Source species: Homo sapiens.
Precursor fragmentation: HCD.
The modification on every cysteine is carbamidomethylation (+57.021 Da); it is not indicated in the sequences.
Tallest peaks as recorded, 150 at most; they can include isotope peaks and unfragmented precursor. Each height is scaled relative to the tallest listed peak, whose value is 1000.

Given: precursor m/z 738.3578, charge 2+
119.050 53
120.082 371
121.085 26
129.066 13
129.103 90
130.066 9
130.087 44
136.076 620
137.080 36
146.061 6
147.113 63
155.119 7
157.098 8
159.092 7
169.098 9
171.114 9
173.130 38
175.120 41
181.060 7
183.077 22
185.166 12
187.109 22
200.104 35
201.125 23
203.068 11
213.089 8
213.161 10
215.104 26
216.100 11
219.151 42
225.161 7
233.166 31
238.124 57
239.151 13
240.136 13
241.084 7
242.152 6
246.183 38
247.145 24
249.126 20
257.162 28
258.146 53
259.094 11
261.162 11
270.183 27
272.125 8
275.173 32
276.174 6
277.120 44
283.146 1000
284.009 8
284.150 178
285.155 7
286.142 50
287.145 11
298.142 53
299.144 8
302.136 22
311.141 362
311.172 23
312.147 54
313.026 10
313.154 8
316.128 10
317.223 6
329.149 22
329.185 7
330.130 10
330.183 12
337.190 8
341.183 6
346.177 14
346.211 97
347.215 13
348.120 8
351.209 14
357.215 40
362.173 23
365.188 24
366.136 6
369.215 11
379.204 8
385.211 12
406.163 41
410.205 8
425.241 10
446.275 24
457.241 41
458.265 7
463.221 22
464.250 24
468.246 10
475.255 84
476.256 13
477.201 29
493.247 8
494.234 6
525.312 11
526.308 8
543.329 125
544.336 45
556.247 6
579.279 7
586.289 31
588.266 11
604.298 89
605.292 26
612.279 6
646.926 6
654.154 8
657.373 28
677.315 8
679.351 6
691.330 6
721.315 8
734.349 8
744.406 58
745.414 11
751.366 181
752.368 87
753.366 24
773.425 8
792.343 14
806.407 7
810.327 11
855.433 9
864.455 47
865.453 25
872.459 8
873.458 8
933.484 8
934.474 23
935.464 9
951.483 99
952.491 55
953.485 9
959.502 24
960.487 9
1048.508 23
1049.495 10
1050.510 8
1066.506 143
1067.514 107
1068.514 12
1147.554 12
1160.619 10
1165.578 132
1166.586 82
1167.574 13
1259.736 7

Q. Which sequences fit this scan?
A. YFVDSLFEEAQK (0.99)

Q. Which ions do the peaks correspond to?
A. 147.113 [y1], 275.173 [y2], 346.211 [y3], 475.255 [y4], 604.298 [y5], 751.366 [y6], 864.455 [y7], 951.483 [y8], 1066.506 [y9], 1165.578 [y10], 311.141 [b2], 410.205 [b3], 129.103 [y1-H2O], 130.087 [y1-NH3], 257.162 [y2-H2O], 258.146 [y2-NH3], 329.185 [y3-NH3], 457.241 [y4-H2O], 586.289 [y5-H2O], 1048.508 [y9-H2O], 1049.495 [y9-NH3], 283.146 [a2], 173.130 [int. SL-CO], 187.109 [int. VD-CO], 200.104 [int. AQ], 201.125 [int. SL], 203.068 [int. DS], 215.104 [int. VD], 219.151 [int. FV-CO], 233.166 [int. LF-CO], 241.084 [int. EE-H2O], 247.145 [int. FV], 249.126 [int. FE-CO], 259.094 [int. EE], 261.162 [int. LF], 277.120 [int. FE], 302.136 [int. VDS], 329.149 [int. EAQ], 330.130 [int. EEA], 362.173 [int. FVD], 406.163 [int. FEE], 463.221 [int. DSLF], 477.201 [int. FEEA], 120.082 [immonium F], 136.076 [immonium Y], 121.085 [immonium F 13C], 137.080 [immonium Y 13C], 276.174 [y2 13C], 284.150 [a2 13C], 285.155 [a2 13C2], 312.147 [b2 13C], 347.215 [y3 13C], 476.256 [y4 13C], 752.368 [y6 13C], 753.366 [y6 13C2], 865.453 [y7 13C], 952.491 [y8 13C], 953.485 [y8 13C2], 1067.514 [y9 13C], 1068.514 [y9 13C2], 1166.586 [y10 13C]

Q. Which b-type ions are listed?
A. b2 and b3.